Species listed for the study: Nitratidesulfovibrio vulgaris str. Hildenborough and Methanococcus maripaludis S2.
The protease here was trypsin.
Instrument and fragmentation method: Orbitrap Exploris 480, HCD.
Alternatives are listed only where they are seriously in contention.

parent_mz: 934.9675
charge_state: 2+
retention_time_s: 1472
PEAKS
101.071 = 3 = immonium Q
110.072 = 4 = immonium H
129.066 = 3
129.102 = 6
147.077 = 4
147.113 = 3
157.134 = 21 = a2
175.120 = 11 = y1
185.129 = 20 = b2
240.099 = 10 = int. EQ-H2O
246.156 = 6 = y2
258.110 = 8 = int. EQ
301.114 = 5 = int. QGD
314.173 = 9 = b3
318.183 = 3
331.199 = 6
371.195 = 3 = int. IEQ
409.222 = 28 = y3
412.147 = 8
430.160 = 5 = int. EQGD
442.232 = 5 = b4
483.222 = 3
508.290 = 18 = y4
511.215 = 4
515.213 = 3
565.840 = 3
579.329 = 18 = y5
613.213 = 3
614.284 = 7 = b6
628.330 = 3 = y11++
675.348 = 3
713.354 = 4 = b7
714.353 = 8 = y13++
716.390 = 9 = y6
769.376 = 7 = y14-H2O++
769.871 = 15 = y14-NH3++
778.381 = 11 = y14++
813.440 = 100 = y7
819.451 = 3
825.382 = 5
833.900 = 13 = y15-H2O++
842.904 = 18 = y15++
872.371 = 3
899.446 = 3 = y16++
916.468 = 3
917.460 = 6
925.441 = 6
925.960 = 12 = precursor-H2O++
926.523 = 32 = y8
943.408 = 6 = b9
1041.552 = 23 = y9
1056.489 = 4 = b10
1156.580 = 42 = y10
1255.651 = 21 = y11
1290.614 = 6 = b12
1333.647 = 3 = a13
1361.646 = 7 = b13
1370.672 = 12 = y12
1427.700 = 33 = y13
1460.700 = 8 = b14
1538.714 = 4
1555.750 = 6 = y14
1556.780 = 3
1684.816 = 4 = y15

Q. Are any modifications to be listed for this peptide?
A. No, there is none to report.

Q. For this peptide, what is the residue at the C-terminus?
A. R, arginine.

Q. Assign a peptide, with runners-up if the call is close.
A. AIEQGDVDDLPHAVYAR
Conf.: 99%

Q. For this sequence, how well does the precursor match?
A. +7.5 ppm, based on a calculated m/z of 934.9605.

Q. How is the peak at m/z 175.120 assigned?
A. At m/z 175.120 the ion is y1, which denotes the last residue (R), charge 1+.

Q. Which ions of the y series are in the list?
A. y1, y2, y3, y4, y5, y6, y7, y8, y9, y10, y11, y12, y13, y14, y15 and y16.